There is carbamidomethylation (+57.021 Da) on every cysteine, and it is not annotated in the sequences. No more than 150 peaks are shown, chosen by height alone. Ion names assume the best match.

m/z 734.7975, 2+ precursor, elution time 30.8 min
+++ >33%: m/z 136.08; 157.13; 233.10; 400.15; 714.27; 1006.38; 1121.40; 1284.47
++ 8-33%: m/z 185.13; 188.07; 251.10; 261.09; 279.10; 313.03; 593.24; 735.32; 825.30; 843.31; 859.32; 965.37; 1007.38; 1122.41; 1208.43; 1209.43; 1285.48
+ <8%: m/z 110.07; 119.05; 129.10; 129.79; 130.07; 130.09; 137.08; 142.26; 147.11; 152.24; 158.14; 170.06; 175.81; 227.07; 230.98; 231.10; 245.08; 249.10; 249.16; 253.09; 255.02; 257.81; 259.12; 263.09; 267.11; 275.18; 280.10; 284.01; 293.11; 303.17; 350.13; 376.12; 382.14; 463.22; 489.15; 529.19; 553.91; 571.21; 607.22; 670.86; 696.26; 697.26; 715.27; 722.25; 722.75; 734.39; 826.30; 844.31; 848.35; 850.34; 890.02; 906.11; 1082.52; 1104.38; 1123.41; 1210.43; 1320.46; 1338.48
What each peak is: y2 263.09, y3 400.15, y4 529.19, y6 714.27, y7 843.31, y8 1006.38, y9 1121.40, y10 1284.47, b2 185.13, b4 463.22, y2-H2O 245.08, y3-H2O 382.14, y6-H2O 696.26, y7-H2O 825.30, y9-NH3 1104.38, a2 157.13, internal EH-H2O 249.10, internal YD-CO 251.10, internal HD 253.09, internal EH 267.11, internal YD 279.10, internal YE 293.11, internal YEG 350.13, H immonium 110.07, Y immonium 136.08, Y immonium 13C 137.08, a2 13C 158.14, internal YD 13C 280.10, y6 13C 715.27, y7-H2O 13C 826.30, y7 13C 844.31, y8 13C 1007.38, y9 13C 1122.41, y9 13C2 1123.41, y10 13C 1285.48
Proposed sequence: ALYDYEGQEHDE
Reliability: high
Formula: C63H85N15O26; Protein match: Protein kinase C and casein kinase substrate in neurons protein 2 (PACSIN2, Q9UNF0); Residues: 433-444; Species: Homo sapiens; Order not shown by the fragments: A1-L2, G7-Q8, D11-E12

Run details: Sample from Homo sapiens. Ions fragmented via HCD.